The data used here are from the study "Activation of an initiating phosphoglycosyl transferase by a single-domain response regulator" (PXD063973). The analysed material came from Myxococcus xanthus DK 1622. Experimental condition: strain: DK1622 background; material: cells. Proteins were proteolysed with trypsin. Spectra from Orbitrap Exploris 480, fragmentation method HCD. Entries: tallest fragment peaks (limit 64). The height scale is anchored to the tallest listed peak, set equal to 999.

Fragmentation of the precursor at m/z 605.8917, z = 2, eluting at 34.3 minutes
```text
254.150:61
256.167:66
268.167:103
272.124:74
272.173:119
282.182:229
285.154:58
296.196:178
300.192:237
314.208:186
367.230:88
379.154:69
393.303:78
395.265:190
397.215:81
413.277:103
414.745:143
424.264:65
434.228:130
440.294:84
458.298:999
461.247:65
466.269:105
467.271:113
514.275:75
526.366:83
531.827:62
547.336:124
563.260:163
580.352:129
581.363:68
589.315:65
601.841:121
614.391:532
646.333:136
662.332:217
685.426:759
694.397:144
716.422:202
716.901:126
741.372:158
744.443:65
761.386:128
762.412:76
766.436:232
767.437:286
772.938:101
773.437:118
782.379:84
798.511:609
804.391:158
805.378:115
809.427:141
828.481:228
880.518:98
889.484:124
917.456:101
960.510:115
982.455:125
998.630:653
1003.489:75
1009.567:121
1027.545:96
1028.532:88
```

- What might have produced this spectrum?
  VLSLLAGVPLTK
Match confidence: confident, 99%

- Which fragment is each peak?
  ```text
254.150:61 [internal GVP]
256.167:66 [none]
268.167:103 [none]
272.124:74 [none]
272.173:119 [none]
282.182:229 [b3-H2O]
285.154:58 [none]
296.196:178 [internal LSL-H2O]
300.192:237 [b3]
314.208:186 [internal LSL]
367.230:88 [none]
379.154:69 [none]
393.303:78 [none]
395.265:190 [b4-H2O]
397.215:81 [none]
413.277:103 [b4]
414.745:143 [none]
424.264:65 [none]
434.228:130 [none]
440.294:84 [y4-H2O]
458.298:999 [y4]
461.247:65 [none]
466.269:105 [none]
467.271:113 [none]
514.275:75 [none]
526.366:83 [b5]
531.827:62 [none]
547.336:124 [none]
563.260:163 [none]
580.352:129 [none]
581.363:68 [none]
589.315:65 [none]
601.841:121 [none]
614.391:532 [y6]
646.333:136 [none]
662.332:217 [none]
685.426:759 [y7]
694.397:144 [none]
716.422:202 [none]
716.901:126 [none]
741.372:158 [none]
744.443:65 [none]
761.386:128 [none]
762.412:76 [none]
766.436:232 [none]
767.437:286 [none]
772.938:101 [none]
773.437:118 [none]
782.379:84 [none]
798.511:609 [y8]
804.391:158 [none]
805.378:115 [none]
809.427:141 [none]
828.481:228 [none]
880.518:98 [none]
889.484:124 [none]
917.456:101 [none]
960.510:115 [none]
982.455:125 [none]
998.630:653 [y10]
1003.489:75 [none]
1009.567:121 [none]
1027.545:96 [none]
1028.532:88 [none]
```

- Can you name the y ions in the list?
  y4, y6, y7, y8 and y10.

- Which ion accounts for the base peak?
  Ion: y4. m/z: 458.298. Corresponds to the last 4 residues (PLTK), charge 1+.